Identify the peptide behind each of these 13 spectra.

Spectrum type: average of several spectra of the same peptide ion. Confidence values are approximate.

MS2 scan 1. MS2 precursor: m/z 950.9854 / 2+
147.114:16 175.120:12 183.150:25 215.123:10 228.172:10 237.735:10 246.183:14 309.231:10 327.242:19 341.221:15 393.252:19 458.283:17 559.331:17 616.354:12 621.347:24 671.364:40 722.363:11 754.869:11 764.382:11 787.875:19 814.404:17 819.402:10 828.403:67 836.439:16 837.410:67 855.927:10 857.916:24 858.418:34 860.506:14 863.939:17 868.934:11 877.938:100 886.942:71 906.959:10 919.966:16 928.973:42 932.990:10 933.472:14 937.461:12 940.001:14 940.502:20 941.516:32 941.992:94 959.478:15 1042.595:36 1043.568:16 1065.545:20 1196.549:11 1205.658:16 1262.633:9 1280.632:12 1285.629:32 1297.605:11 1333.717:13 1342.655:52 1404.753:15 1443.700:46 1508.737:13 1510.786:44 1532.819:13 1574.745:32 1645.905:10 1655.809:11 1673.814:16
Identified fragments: b16²⁺ (877.938) | prec-H2O²⁺ (941.992) | y16²⁺ (886.942) | b15²⁺ (828.403) | y15²⁺ (837.410) | y12 (1342.655) | y13 (1443.700) | y11 (1285.629) | y14 (1574.745) | y5 (621.347) | b10 (1065.545) | b3 (327.242) | y3 (393.252) | y14²⁺ (787.875) | b4 (458.283) | b5 (559.331) | y1 (147.114) | y7 (836.439) | y15 (1673.814) | y2 (246.183) | b14 (1508.737) | b6 (616.354) | b12 (1280.632) | b14²⁺ (754.869) | b16-H2O²⁺ (868.934) | b15 (1655.809) | b3-H2O (309.231) | b2 (228.172) | b12-H2O (1262.633)
What it could be:
1) KVVMTGPSKDNTPMFVK plus a sodium ion in place of a proton (+21.982 Da), site not determined [0.99]

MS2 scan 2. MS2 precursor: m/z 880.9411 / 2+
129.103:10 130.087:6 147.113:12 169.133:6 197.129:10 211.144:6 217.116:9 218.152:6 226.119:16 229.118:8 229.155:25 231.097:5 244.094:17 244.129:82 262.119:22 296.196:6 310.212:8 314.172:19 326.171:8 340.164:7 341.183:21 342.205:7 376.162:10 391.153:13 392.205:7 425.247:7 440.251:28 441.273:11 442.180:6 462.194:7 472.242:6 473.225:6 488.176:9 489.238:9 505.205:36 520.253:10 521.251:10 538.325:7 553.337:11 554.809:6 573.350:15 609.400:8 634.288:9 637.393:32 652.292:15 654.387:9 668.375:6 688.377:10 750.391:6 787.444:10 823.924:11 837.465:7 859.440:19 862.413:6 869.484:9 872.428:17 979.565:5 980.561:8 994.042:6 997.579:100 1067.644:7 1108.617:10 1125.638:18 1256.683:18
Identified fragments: y9 (997.579) | b4 (505.205) | b2 (262.119) | y10 (1125.638) | y11 (1256.683) | prec-NH3²⁺ (872.428) | y5 (573.350) | y1 (147.113) | y14²⁺ (823.924) | y6 (688.377) | y1-H2O (129.103) | y7 (787.444) | b3 (376.162) | y10-NH3 (1108.617) | b4-NH3 (488.176) | PIV internal (310.212) | y9-NH3 (980.561) | PIVD internal (425.247) | y1-NH3 (130.087) | y10-NH3²⁺ (554.809) | y13²⁺ (750.391) | y2 (218.152) | y9-H2O (979.565)
What it could be:
1) (+43.01)-AFNEMQPIVDRQAAK [0.99]

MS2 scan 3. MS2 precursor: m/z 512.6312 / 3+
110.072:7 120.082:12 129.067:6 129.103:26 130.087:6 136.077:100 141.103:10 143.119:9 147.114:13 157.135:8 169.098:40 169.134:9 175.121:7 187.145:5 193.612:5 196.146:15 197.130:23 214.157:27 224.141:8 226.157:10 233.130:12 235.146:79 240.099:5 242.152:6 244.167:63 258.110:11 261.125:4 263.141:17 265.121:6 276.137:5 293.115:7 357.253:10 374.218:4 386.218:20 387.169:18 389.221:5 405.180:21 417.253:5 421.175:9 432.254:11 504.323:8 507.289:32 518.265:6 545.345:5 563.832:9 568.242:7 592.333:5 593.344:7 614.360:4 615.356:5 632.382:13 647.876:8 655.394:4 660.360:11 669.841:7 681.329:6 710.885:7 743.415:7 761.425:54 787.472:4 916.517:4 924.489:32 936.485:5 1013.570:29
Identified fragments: y9²⁺ (507.289) | y9 (1013.570) | a2 (214.157) | y1-H2O (129.103) | y1 (147.114) | y12³⁺ (432.254) | y10²⁺ (563.832) | y12²⁺ (647.876) | b2-H2O (224.141) | y1-NH3 (130.087) | b2 (242.152) | y4 (417.253) | y5 (545.345) | y7 (787.472) | y8 (916.517)
What it could be:
1) QLPALPEELKAQAK [0.99]

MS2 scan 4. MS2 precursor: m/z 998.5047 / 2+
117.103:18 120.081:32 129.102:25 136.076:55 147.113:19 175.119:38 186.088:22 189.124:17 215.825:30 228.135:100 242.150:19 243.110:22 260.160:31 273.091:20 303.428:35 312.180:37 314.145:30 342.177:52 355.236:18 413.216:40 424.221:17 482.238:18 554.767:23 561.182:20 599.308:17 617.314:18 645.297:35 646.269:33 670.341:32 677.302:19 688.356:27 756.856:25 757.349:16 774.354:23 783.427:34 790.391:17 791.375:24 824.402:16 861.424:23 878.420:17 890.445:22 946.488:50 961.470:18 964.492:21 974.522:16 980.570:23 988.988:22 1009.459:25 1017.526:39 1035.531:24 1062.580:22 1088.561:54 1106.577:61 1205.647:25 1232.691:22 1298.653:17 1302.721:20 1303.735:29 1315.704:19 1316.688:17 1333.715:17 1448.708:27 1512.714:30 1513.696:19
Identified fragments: b2 (228.135) | y10 (1106.577) | Y immonium (136.076) | y10-H2O (1088.561) | b3 (342.177) | y8-H2O (946.488) | b4 (413.216) | y9-H2O (1017.526) | b6-H2O (645.297) | y7-H2O (783.427) | y6-H2O (670.341) | y2 (260.160) | QNA internal (314.145) | y6 (688.356) | y11 (1205.647) | b7 (791.375) | y9 (1035.531) | b7-NH3 (774.354) | QN internal (243.110) | NA internal (186.088) | b8 (890.445) | y8 (964.492) | y2-H2O (242.150) | y12-H2O (1315.704) | b9 (961.470) | b5-H2O (482.238) | y5 (617.314) | y3-H2O (355.236) | y1 (189.124) | y12-NH3 (1316.688) | y12 (1333.715) | y5-H2O (599.308)
What it could be:
1) VQNASYQVAAYLADEIAK(+42.01) [0.99]

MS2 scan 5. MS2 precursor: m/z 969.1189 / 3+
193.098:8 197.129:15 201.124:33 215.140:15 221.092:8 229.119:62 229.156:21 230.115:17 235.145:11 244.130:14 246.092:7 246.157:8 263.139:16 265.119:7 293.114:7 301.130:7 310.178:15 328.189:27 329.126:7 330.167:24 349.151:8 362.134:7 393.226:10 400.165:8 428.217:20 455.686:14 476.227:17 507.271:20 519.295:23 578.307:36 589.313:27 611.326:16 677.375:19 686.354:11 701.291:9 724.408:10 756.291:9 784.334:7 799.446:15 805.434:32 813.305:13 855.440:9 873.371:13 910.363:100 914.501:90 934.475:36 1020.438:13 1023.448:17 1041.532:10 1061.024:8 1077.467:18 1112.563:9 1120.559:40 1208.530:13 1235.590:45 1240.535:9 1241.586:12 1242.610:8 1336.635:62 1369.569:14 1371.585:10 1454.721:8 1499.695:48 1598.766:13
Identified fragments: y11 (1336.635) | y12 (1499.695) | y10 (1235.590) | y9 (1120.559) | y8 (934.475) | y5 (578.307) | y7 (805.434) | EVV internal (328.189) | y4 (507.271) | EQVA internal (428.217) | y6 (677.375) | EVV-H2O internal (310.178) | b11 (1208.530) | y13 (1598.766) | y3 (393.226) | y2 (246.157)
What it could be:
1) M(+15.99)SGGETDTRKEVVYTDWEQVANFAR [0.99]

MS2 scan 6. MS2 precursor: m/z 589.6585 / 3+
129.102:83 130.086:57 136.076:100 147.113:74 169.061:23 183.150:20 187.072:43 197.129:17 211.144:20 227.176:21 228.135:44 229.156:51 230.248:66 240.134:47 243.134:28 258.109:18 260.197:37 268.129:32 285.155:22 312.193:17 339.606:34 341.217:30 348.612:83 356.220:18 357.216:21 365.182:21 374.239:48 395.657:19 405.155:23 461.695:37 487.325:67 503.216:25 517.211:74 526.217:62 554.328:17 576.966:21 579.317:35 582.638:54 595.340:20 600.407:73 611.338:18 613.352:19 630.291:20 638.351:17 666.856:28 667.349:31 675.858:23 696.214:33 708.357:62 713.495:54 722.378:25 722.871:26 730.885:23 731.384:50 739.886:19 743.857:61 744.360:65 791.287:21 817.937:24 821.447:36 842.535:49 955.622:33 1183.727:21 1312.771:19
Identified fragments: Y immonium (136.076) | y1-H2O (129.102) | y1 (147.113) | y6 (708.357) | y1-NH3 (130.086) | y7 (821.447) | y5 (579.317) | y3 (365.182) | b6-H2O (595.340) | b6 (613.352) | b3 (312.193)
What it could be:
1) TPLTSLLGYLETLSMK [0.90]

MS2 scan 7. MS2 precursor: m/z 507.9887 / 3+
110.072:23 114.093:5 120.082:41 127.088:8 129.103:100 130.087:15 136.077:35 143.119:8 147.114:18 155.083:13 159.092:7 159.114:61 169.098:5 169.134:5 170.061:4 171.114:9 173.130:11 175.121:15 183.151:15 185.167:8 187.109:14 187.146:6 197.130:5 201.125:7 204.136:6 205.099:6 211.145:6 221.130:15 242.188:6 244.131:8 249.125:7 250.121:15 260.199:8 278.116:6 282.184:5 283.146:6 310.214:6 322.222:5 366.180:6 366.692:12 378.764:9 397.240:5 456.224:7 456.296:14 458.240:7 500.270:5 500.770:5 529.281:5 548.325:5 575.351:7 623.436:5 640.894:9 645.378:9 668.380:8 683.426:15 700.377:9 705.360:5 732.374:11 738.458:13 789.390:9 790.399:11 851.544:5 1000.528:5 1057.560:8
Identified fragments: y1-H2O (129.103) | F immonium (120.082) | H immonium (110.072) | y1 (147.114) | y1-NH3 (130.087) | y6 (738.458) | y11²⁺ (640.894) | y2 (260.199) | b10²⁺ (575.351) | y3²⁺ (187.146) | b2 (242.188) | DLH internal (366.180) | y5 (623.436) | y7 (851.544)
What it could be:
1) LKKGPFIDLHLLK [0.99]

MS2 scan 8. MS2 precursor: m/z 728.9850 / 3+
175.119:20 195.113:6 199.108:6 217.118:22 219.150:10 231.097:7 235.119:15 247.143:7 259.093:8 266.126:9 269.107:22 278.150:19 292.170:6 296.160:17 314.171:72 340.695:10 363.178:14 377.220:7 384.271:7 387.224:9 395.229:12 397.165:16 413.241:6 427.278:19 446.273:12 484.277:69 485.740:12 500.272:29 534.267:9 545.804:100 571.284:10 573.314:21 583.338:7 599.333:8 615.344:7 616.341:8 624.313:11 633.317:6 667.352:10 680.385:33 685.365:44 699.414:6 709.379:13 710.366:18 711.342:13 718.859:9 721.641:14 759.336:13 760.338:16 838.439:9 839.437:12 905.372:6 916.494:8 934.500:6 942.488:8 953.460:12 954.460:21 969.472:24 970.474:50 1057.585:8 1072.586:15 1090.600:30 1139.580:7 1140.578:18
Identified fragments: y6 (680.385) | y1 (175.119) | y4 (446.273) | y6²⁺ (340.695) | b2 (259.093) | a2 (231.097) | y5²⁺ (292.170)
What it could be:
1) EELCTQCNHCVAACPHSAIR [0.90]

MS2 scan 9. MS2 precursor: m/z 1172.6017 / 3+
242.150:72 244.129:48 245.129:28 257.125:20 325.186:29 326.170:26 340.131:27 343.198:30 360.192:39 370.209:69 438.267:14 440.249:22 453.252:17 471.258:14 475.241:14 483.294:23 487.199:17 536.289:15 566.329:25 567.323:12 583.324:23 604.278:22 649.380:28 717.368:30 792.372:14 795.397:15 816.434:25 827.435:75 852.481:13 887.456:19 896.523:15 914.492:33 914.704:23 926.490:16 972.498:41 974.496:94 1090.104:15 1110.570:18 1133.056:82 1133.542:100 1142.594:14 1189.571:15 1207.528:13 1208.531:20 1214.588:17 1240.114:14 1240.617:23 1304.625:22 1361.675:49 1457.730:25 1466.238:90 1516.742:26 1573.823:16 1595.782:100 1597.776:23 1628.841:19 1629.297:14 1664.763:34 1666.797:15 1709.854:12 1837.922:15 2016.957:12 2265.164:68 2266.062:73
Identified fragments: y19²⁺ (1133.542) | y13 (1595.782) | y19 (2266.062) | b2 (242.150) | b3 (370.209) | y11 (1361.675) | QLT internal (343.198) | y5 (717.368) | QLT-H2O internal (325.186) | y25-H2O²⁺ (1457.730) | b5-H2O (566.329) | y6 (816.434) | y21²⁺ (1240.617) | b4 (483.294) | QLTP internal (440.249) | y4 (604.278) | y28-H2O²⁺ (1628.841) | y27²⁺ (1573.823) | y15 (1837.922) | QQLT internal (471.258) | y28-NH3²⁺ (1629.297) | y3 (475.241) | b5-NH3 (567.323)
What it could be:
1) IQQLTPILETLPQ(+0.98)SDELPHSEETVVLENWR [0.85]

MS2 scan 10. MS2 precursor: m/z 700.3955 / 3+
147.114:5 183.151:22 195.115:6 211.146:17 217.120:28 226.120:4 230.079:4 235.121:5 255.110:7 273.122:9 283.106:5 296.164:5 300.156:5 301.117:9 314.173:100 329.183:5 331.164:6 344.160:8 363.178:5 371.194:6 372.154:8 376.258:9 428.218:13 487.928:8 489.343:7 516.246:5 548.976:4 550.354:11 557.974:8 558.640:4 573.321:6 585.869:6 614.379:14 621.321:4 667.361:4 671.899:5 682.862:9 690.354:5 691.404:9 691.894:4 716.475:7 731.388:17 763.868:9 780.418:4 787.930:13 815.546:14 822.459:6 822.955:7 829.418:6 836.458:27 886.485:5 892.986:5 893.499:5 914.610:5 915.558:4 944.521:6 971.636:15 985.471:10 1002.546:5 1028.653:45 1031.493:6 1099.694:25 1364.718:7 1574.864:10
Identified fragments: y10 (1028.653) | y11 (1099.694) | y9 (971.636) | y7 (815.546) | y13²⁺ (614.379) | b9-NH3²⁺ (428.218) | y11²⁺ (550.354) | y3 (376.258) | y15-NH3²⁺ (691.404) | y4 (489.343) | y6 (716.475) | y12²⁺ (585.869) | b8-NH3²⁺ (371.194) | y8 (914.610) | y18-NH3²⁺ (893.499) | y1 (147.114) | y15-NH3²⁺ M+1 (691.894) | b3 (226.120)
What it could be:
1) GPAAAR(+14.02)YGNGAAGGVVNIITKK [0.99]

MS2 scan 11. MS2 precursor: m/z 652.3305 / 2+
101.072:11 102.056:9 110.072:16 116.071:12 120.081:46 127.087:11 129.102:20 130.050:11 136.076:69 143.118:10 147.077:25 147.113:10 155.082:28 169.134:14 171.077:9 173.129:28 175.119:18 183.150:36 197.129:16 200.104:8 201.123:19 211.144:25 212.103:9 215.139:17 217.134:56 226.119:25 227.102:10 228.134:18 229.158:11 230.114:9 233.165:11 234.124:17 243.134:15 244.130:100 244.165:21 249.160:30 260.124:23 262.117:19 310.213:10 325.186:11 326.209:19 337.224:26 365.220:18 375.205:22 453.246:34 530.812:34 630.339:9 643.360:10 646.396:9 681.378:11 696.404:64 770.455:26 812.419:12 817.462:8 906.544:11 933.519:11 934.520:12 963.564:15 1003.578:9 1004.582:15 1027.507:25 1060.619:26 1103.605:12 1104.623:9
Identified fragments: Y immonium (136.076) | a2 (249.160) | y8 (1027.507) | y1 (175.119) | y6 (812.419) | y5 (681.378) | Q immonium (101.072)
What it could be:
1) YLSQMYIVMR [0.90]

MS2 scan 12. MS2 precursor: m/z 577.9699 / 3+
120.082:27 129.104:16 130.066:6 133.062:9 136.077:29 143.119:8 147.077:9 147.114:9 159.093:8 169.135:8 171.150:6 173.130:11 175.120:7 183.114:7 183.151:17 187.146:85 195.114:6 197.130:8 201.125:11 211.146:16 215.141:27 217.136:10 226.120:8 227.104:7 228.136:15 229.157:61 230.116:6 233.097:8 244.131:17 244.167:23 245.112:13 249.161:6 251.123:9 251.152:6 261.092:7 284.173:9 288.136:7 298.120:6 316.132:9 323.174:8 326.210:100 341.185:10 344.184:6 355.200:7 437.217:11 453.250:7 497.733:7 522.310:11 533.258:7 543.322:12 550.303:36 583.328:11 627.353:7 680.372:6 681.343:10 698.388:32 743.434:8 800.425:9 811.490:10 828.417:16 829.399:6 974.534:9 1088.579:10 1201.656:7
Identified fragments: a2 (187.146) | y6 (698.388) | Y immonium (136.077) | b2 (215.141) | y1-H2O (129.104) | y6-NH3²⁺ (341.185) | y1 (147.114) | y2 (284.173) | y8 (974.534) | W immonium (159.093) | b2-H2O (197.130) | y5 (627.353) | y6-H2O (680.372) | b3 (344.184)
What it could be:
1) TIEWLN(+0.98)YIATELHK [0.99]

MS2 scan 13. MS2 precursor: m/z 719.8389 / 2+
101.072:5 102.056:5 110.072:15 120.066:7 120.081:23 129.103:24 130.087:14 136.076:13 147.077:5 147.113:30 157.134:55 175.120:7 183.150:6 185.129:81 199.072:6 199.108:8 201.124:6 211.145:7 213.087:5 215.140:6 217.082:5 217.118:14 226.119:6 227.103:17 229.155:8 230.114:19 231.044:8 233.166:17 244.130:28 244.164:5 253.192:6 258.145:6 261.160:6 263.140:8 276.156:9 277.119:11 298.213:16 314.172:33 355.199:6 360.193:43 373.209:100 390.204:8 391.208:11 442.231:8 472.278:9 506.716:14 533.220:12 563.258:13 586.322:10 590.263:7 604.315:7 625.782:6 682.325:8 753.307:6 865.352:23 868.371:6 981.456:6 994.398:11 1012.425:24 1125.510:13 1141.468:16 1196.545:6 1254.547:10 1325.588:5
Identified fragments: y3 (373.209) | b2 (185.129) | a2 (157.134) | y1 (147.113) | y1-H2O (129.103) | F immonium (120.081) | PE internal (227.103) | LF-CO internal (233.166) | b3 (298.213) | y7 (1141.468) | y1-NH3 (130.087) | y6 (994.398) | y8 (1254.547) | y5 (586.322) | y2 (276.156) | y4 (472.278) | PE-CO internal (199.108) | LF internal (261.160) | y2-H2O (258.145) | y3-H2O (355.199) | E immonium (102.056) | y9 (1325.588)
What it could be:
1) IALFC(+305.07)NVPEK [0.99]

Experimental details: Sampled organism(s): Escherichia coli. Precursor fragmentation: HCD.